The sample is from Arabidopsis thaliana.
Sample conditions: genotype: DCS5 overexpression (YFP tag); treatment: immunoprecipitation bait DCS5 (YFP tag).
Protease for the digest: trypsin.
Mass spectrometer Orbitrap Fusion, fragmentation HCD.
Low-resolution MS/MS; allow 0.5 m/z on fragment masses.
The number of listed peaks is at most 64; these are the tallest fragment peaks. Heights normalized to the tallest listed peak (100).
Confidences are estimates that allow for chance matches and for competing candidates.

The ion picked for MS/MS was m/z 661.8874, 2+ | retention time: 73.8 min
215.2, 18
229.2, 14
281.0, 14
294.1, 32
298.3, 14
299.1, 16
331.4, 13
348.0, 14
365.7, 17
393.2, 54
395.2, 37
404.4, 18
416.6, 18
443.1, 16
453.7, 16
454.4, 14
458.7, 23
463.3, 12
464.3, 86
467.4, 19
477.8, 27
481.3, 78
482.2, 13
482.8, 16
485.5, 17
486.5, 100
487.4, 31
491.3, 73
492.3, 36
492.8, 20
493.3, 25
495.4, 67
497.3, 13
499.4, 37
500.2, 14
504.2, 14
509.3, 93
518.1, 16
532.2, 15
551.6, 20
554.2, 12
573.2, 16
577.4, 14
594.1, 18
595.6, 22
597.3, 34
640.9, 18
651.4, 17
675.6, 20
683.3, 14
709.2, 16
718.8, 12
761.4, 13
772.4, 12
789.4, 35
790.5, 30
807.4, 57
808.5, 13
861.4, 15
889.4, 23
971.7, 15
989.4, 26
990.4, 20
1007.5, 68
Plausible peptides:
1) QPIAVPSNVTIAL (60%)
Observed mass: 1321.760 Da
Fragment ions:
- y3-H2O, 298.3
- b4-NH3, 393.2
- a5, 481.3
- b5-H2O, 491.3
- b5, 509.3
- b8-H2O, 789.4
- b8, 807.4
- b8 13C, 808.5
- b9-NH3, 889.4
- b10, 1007.5